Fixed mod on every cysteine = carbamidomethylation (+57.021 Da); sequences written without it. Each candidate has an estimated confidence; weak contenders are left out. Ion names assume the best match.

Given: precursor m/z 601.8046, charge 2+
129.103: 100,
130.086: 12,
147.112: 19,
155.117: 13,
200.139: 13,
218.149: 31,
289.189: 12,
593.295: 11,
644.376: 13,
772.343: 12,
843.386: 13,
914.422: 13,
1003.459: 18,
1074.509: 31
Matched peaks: y1-H2O 129.103 | y1-NH3 130.086 | y1 147.112 | b2 200.139 | y2 218.149 | y3 289.189 | precursor-NH3++ 593.295 | y8 644.376 | b8 772.343 | b9 843.386 | b10 914.422 | y11 1003.459 | y12 1074.509
Best candidate: KADDEAAAAAAAK
Certainty: 99%
Modified residues: none | Calculated mass: 1201.5939 Da | Bonds covered: 8 of 12 | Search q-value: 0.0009 | Residues the ladder does not order: D3-E5

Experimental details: Sample conditions: organism: Medusavirus; material: purified virus particles; extract: whole virion proteins, tryptic digest; genome: AP018495. Digestion protease: trypsin. Instrument | Q Exactive Plus.